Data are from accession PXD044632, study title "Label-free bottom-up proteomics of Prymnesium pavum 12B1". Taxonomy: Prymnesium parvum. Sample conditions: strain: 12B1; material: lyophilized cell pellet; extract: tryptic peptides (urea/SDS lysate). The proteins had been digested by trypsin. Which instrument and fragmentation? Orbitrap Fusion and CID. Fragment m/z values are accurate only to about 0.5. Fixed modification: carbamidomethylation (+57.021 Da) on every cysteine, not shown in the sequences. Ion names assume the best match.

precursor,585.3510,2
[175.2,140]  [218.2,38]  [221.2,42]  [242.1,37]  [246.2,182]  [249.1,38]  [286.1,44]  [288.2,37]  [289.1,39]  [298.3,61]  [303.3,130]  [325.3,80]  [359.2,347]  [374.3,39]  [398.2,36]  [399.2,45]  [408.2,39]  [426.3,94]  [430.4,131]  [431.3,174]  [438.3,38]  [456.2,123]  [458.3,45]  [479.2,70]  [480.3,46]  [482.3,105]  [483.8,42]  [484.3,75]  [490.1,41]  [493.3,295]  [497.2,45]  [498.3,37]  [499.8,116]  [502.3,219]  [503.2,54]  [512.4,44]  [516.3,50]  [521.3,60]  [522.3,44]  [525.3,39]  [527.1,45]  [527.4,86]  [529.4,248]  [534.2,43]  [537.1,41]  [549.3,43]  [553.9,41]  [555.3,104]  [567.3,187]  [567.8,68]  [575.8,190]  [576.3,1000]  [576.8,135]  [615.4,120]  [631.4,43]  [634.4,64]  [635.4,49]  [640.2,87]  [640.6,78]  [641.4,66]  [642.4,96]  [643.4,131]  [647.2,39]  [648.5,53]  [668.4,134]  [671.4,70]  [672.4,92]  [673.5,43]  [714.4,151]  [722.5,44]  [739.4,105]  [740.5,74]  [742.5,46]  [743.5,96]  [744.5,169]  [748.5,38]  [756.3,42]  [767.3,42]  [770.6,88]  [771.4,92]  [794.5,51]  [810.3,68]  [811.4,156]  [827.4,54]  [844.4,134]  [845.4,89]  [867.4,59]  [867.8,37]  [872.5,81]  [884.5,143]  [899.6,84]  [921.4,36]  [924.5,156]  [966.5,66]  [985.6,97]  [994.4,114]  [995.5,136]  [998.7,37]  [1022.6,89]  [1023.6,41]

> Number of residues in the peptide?
A total of 12 residues.

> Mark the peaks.
175.2: y1, 246.2: y2, 359.2: y3, 430.4: y4, 529.4: y5, 643.4: y6, 714.4: y7, 827.4: y8, 884.5: y9, 985.6: y10, 493.3: y10++, 286.1: b3, 456.2: b5, 527.4: b6, 740.5: b8, 811.4: b9, 924.5: b10, 995.5: b11, 512.4: y5-NH3, 438.3: b5-H2O, 722.5: b8-H2O, 794.5: b9-NH3, 576.3: p-H2O++

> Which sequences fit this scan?
ALTGLANVALAR [99%]

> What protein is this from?
AAA+ ATPase domain-containing protein (AB1Y20_004261, A0AB34J8M1), residues 1413 to 1424.